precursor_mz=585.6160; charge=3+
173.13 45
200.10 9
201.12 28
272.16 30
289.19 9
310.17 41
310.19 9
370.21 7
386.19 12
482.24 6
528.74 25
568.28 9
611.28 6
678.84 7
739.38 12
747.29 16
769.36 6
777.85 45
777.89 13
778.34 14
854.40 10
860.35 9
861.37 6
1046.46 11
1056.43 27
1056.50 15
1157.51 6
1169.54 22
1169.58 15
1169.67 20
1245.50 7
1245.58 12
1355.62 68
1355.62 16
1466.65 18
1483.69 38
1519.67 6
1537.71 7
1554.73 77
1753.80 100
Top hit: SLAQWISDDTRGDYK (99%)
PTMs: none | Theoretical neutral mass: 1753.8271 Da | Mass error: -0.5 ppm | Matched intensity: 51% | Source protein: Annexin (D915_003086, A0A4E0S0Z4) | Position in protein: 423-437 | Taxon: Fasciola hepatica | Observed mass: 1753.826 Da | Order taken from the database: S1-L2, S7-D8, T10-D13, Y14-K15
Peak labels:
y13	1554.73
y13^2+	777.85
a2	173.13
y2	310.17
y12	1483.69
b3	272.16
b2	201.12
y9^2+	528.74
y10	1169.54
y12-NH3	1466.65
y11	1355.62
y6	739.38
y7	854.40
b5-H2O	568.28
y13-NH3	1537.71
y13-NH3^2+	769.36

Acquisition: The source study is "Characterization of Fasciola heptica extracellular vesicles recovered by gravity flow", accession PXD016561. Derived from Fasciola hepatica. Sample details: material: extracellular vesicles from excretory-secretory products; time: adult stage, 5 h culture; extract: gravity flow dialysis isolation. Digested with trypsin.